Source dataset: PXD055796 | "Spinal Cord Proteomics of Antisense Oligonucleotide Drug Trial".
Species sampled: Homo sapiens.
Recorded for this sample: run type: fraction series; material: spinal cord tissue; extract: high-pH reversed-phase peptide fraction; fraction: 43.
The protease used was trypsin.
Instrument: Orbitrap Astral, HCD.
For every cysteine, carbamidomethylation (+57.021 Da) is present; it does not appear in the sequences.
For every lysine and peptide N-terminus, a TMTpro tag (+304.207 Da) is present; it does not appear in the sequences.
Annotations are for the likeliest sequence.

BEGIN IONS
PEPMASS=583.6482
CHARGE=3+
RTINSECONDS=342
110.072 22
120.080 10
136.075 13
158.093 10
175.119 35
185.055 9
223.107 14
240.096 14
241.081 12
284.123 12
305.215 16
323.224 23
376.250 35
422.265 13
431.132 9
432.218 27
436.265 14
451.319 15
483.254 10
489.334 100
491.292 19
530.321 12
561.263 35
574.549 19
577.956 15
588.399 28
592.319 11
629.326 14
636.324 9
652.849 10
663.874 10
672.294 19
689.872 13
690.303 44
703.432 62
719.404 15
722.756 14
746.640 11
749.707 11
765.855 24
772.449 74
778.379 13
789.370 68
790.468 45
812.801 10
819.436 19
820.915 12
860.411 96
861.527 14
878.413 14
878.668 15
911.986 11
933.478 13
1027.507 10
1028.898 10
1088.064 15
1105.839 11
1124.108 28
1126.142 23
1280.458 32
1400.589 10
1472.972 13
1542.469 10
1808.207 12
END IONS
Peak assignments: 489.334 b2, 860.411 y7, 772.449 b5-H2O, 789.370 y6, 703.432 b4, 790.468 b5, 690.303 y5, 376.250 b1, 175.119 y1, 561.263 y4, 588.399 b3, 432.218 y3, 672.294 y5-H2O, 305.215 whole tag, 158.093 y1-NH3
Sequences that fit: {"AIVDSVAVEEQER": 0.99}
Mods: only the fixed ones
Formula: C68[13C]7H126N18[15N]2O27
Theoretical neutral mass: 1747.9277 Da
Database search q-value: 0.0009
From protein: Protein EFR3 homolog B (EFR3B, Q9Y2G0)
Taxon: Homo sapiens
Order not shown by the fragments: Q11-E12